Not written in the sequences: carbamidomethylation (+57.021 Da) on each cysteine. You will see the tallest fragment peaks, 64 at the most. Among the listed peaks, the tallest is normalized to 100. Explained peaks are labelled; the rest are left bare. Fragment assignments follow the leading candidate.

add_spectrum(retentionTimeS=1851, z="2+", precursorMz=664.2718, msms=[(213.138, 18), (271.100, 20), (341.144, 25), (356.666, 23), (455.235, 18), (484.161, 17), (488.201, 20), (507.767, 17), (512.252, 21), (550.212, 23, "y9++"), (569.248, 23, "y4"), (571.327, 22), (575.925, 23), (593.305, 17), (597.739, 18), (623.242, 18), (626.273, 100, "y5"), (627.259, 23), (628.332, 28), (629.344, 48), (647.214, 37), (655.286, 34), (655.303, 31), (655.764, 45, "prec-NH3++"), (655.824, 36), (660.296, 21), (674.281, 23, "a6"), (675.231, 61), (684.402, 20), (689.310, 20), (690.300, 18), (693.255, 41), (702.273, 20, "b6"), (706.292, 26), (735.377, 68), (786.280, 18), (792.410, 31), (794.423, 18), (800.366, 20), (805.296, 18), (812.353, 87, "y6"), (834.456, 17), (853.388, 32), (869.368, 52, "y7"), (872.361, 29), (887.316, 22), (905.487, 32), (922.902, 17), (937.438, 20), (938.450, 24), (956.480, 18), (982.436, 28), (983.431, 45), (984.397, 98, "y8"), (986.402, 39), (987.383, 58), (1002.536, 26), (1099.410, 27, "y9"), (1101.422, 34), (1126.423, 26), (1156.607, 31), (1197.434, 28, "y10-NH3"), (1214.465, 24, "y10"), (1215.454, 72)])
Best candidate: IDDN(deam)GWGCAYR
Confidence: 99%
Chemical formula: C56H78N16O20S
Monoisotopic mass: 1326.5299 Da
Mass error: -0.6 ppm
Intensity explained: 27%
Bonds covered: 7 of 10
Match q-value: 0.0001
Taxon: Homo sapiens
Measured neutral mass: 1326.529 Da

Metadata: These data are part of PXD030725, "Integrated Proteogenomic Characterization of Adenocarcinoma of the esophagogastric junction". Organism(s): Homo sapiens. Recorded for this sample: material: esophagogastric junction tissue. The sample was digested using trypsin. The measurements were made on autoflex.